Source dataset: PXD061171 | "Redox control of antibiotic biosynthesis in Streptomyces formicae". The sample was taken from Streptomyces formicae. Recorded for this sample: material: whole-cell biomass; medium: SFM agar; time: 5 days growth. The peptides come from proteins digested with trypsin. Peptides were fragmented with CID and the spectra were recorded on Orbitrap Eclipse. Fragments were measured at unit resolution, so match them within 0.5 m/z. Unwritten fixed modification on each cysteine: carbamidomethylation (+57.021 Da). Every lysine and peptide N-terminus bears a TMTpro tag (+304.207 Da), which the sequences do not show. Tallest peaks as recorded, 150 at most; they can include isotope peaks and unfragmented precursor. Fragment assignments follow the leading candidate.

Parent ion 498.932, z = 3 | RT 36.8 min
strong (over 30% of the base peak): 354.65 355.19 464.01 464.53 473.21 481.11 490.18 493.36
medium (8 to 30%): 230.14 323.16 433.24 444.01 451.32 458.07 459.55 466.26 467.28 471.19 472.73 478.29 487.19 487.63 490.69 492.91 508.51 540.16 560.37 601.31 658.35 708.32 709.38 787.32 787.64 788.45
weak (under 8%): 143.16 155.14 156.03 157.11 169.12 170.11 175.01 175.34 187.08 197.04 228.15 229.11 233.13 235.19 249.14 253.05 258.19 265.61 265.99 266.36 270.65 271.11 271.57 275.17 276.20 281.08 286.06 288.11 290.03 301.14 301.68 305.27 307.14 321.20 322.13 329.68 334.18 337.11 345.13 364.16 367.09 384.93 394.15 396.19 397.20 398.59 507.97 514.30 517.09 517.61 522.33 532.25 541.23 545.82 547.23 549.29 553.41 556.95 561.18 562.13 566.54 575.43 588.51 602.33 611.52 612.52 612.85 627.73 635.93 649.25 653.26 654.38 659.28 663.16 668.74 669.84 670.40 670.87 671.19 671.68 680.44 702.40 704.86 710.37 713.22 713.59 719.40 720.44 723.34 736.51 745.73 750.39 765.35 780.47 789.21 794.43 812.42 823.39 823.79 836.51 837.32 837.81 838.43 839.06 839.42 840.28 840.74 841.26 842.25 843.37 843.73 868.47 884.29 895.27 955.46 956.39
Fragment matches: 354.65 [y6^2]; 433.24 [b1]; 478.29 [b7^2]; 492.91 [precursor-H2O^3]; 540.16 [y4]; 541.23 [y4 13C]; 601.31 [b3]; 658.35 [b4]; 708.32 [y6]; 709.38 [y6 13C]; 787.32 [b5]; 837.32 [y7]; 955.46 [b7]; 956.39 [b7 13C]
Peptide call: QPAGEPAPMRH
How sure: 90%
Modifications: only the fixed ones
Elemental formula: C58[13C]7H104N18[15N]2O18S
Theoretical neutral mass: 1493.7734 Da
Cleavages seen: 5 of 10
Protein match: Multi-component regulatory system-3, containing roadblock/LC7 domain (KY5_7161, A0A291QKD6)
Organism: Streptomyces formicae
Measured neutral mass: 1493.774 Da
Order taken from the database: P2-A3, P6-A7, P8-H11